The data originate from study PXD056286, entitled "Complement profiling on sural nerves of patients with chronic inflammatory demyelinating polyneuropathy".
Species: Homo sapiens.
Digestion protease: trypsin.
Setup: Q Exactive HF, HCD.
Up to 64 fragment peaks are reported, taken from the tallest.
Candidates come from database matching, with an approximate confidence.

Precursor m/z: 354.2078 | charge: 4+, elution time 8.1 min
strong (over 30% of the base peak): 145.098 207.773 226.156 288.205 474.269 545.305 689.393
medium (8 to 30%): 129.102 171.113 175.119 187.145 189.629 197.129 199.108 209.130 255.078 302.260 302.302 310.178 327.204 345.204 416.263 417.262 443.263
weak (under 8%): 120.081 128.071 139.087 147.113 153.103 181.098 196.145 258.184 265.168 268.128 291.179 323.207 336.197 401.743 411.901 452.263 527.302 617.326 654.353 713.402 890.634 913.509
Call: no peptide assigned